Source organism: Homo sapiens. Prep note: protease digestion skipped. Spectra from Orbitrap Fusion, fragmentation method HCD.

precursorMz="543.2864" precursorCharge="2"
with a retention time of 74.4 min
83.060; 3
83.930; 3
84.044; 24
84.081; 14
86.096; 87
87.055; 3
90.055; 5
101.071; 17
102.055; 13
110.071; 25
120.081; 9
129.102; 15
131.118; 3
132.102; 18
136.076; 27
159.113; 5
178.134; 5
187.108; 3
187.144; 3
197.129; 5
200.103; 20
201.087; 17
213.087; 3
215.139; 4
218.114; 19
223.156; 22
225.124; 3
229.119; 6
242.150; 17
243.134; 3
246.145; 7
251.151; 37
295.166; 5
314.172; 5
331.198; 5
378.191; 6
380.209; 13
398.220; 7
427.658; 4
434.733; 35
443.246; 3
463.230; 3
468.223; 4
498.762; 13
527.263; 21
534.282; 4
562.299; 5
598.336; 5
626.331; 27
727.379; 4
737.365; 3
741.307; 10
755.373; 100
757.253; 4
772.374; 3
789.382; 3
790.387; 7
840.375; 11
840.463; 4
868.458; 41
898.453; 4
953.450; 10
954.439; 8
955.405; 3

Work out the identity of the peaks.
84.044	immonium E-H2O
86.096	immonium L/I
90.055	y1
101.071	immonium Q
102.055	immonium E
110.071	immonium H
120.081	immonium F
200.103	y2-H2O
201.087	y2-NH3
215.139	int. EL-CO
218.114	y2
223.156	a2
225.124	int. EL-H2O
229.119	int. EV
242.150	int. LQ
243.134	int. EL
251.151	b2
314.172	y3-NH3
331.198	y3
378.191	b6 2+
380.209	b3-H2O
398.220	b3
434.733	b7 2+
498.762	b8 2+
527.263	b4
534.282	p-H2O 2+
598.336	a5
626.331	b5
727.379	a6
737.365	b6-H2O
755.373	b6
840.463	a7
868.458	b7

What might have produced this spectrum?
1. HLFEVELQA - very high, 99%

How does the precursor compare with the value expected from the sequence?
Theoretical m/z = 543.2849, thus error = +2.7 ppm.

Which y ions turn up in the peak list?
y1, y2 and y3.

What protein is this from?
Serine/threonine-protein kinase 11-interacting protein (STK11IP, Q8N1F8), residues 565 to 573.